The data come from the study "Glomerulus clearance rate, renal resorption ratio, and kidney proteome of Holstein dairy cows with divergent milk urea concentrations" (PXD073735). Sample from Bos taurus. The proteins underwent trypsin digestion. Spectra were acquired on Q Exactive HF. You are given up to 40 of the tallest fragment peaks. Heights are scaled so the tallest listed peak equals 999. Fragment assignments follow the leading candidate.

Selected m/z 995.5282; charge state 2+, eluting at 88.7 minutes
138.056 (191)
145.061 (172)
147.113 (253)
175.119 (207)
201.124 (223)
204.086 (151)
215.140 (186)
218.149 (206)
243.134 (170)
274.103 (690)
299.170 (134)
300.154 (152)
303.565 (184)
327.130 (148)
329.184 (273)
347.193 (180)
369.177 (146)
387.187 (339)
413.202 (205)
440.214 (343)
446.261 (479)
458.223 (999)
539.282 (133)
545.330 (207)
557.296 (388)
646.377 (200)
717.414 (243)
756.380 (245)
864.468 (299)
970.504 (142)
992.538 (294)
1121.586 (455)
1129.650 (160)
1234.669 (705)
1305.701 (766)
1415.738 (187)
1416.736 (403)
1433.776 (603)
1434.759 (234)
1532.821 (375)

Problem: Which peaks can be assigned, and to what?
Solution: {"147.113": "y1 +K", "218.149": "y2 +A", "347.193": "y3 +E", "446.261": "y4 +V", "545.330": "y5 +V", "646.377": "y6 +T", "717.414": "y7 +A", "992.538": "y9 +QF", "1121.586": "y10 +E", "1234.669": "y11 +L", "1305.701": "y12 +A", "1433.776": "y13 +Q", "1532.821": "y14 +V", "145.061": "b2 +SG", "274.103": "b3 +E", "387.187": "b4 +L", "458.223": "b5 +A", "557.296": "b6 +V", "756.380": "b8 +QA", "201.124": "y2-NH3", "329.184": "y3-H2O", "1415.738": "y13-H2O", "1416.736": "y13-NH3", "369.177": "b4-H2O", "440.214": "b5-H2O", "539.282": "b6-H2O", "215.140": "EL-CO internal", "243.134": "EL internal", "299.170": "AVQ internal", "300.154": "GEL internal"}

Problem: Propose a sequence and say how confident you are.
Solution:
* SGELAVQALEQFATVVEAK (prob. 99%)